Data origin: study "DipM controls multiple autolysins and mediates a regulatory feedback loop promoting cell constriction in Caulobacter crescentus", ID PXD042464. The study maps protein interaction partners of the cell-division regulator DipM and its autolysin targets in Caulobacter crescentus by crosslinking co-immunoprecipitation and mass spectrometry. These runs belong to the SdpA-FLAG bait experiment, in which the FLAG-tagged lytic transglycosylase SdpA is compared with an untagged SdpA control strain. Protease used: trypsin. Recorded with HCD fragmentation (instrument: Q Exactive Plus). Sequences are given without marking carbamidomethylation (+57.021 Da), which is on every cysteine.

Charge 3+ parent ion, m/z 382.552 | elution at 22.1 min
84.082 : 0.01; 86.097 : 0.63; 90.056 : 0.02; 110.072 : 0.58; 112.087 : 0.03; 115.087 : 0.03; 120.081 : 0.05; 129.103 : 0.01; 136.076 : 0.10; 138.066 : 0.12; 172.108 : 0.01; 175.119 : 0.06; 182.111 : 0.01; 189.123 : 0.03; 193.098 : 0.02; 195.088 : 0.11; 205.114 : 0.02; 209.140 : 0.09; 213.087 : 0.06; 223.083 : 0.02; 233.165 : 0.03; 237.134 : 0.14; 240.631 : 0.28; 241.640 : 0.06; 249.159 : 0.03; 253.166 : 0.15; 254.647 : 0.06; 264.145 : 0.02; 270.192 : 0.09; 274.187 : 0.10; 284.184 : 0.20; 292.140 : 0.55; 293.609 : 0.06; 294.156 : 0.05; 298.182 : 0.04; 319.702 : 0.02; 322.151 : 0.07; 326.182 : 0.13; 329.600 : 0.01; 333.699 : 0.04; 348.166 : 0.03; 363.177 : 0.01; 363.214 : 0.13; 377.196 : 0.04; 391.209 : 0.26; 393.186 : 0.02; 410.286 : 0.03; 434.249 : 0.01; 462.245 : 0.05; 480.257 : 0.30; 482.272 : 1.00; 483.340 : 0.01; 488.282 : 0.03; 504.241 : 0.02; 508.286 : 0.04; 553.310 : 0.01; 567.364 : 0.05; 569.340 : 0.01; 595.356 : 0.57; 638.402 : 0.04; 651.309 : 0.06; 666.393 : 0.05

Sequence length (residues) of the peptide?
Residues: 11.

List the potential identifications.
1. LRPDLAPGHVA (near certain)

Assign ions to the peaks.
86.10 -> L/I immonium | 90.06 -> y1 | 110.07 -> H immonium | 112.09 -> R-NH3 immonium | 175.12 -> b3-H2O^2 | 189.12 -> y2 | 195.09 -> internal-GH | 209.14 -> internal-HV-CO | 213.09 -> internal-PD | 237.13 -> internal-HV | 240.63 -> y5^2 | 241.64 -> b4^2 | 253.17 -> b2-NH3 | 270.19 -> b2 | 292.14 -> internal-PGH | 294.16 -> internal-GHV | 298.18 -> b5^2 | 326.18 -> y3 | 333.70 -> b6^2 | 363.18 -> internal-APGH | 391.21 -> internal-PGHV | 480.26 -> y5 | 482.27 -> b4 | 567.36 -> a5 | 595.36 -> b5 | 638.40 -> a6 | 666.39 -> b6

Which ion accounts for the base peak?
The ion observed at m/z 482.272 is b4. It represents the first 4 residues (LRPD), charge 1+.

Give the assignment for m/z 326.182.
You are looking at y3 at m/z 326.182, which corresponds to the last 3 residues (HVA), charge 1+.

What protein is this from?
Peptidyl-prolyl cis-trans isomerase (CCNA_01655, A0A0H3C7Y1), residues 22 to 32.